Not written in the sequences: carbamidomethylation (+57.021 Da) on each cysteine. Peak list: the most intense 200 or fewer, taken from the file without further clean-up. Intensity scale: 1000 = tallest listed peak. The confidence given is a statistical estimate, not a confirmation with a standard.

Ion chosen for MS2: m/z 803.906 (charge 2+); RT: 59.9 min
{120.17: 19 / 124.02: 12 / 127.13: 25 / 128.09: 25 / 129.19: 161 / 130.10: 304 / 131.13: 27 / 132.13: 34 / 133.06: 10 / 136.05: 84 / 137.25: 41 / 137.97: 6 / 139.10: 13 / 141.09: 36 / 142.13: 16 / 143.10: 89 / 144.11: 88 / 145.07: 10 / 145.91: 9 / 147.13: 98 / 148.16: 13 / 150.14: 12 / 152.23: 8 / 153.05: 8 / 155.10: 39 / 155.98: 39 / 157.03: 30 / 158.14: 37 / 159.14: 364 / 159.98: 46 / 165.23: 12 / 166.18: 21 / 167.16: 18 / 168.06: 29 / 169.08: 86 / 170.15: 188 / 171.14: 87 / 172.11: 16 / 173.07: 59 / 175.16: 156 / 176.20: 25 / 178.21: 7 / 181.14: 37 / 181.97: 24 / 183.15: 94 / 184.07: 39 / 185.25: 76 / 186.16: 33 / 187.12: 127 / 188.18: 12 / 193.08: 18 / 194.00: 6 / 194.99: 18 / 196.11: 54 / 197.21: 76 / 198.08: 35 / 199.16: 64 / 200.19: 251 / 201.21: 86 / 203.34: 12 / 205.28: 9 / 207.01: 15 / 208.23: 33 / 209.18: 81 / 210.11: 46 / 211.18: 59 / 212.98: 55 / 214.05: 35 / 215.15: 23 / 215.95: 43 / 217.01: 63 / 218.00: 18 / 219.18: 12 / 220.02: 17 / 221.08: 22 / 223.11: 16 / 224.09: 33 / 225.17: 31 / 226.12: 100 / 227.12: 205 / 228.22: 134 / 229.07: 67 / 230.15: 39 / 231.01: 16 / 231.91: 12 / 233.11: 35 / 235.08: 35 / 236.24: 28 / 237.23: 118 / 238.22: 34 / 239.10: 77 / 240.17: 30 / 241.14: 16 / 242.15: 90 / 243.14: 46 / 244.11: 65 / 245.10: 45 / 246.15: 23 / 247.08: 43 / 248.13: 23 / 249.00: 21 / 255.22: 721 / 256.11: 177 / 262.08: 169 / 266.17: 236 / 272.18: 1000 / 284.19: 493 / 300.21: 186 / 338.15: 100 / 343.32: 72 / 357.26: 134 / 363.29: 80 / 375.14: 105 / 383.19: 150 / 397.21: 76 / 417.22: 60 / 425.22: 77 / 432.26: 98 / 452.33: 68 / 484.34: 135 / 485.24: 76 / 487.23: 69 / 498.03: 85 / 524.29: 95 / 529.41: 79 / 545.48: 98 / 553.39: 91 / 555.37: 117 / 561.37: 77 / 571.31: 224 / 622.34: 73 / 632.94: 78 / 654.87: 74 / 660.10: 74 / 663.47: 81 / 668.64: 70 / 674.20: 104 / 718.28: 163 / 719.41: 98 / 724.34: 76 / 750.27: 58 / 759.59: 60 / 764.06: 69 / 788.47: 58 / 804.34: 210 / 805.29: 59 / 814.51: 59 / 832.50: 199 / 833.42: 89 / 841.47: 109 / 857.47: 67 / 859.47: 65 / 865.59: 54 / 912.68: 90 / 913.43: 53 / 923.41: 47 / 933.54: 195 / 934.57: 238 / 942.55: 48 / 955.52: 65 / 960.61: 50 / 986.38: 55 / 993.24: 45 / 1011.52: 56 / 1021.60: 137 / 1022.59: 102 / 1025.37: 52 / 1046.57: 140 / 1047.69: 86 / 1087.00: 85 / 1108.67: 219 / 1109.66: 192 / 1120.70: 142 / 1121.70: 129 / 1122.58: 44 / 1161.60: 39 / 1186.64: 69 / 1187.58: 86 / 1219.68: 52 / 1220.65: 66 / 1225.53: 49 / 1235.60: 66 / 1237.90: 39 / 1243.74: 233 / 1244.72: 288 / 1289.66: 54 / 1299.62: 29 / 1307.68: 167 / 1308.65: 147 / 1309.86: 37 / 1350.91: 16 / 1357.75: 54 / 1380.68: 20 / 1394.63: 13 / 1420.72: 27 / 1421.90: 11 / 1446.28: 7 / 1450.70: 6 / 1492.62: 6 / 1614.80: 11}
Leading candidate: WLGGM[Oxidation]LTNFSTVHK (confident, 99%)
Modifications: oxidation on M5 | Formula: C73H111N19O20S | Theoretical neutral mass: 1605.7973 Da | Explained intensity: 29% | Backbone bonds with an ion: 12 of 13 | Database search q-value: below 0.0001 | Protein match: Small ribosomal subunit protein uS2 (rpsB, A0QVB8) | Protein positions: 96-109 | Residues whose order the peaks leave open: G4-M5
Ion assignments:
m/z 129.19: y1-H2O
m/z 130.10: y1-NH3
m/z 147.13: y1
m/z 266.17: y2-H2O
m/z 272.18: a2
m/z 284.19: y2
m/z 300.21: b2
m/z 357.26: b3
m/z 383.19: y3
m/z 484.34: y4
m/z 553.39: y5-H2O
m/z 561.37: b5
m/z 571.31: y5
m/z 718.28: y6
m/z 719.41: y6 13C
m/z 814.51: y7-H2O
m/z 832.50: y7
m/z 833.42: y7 13C
m/z 933.54: y8
m/z 1046.57: y9
m/z 1047.69: y9 13C
m/z 1289.66: y12-H2O
m/z 1307.68: y12
m/z 1308.65: y12 13C
m/z 1420.72: y13
m/z 1421.90: y13 13C

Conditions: The sample was taken from Mycolicibacterium smegmatis. The protein sample was treated with trypsin for digestion. Mass spectrometer: Orbitrap Fusion. Fragment m/z values are accurate only to about 0.5.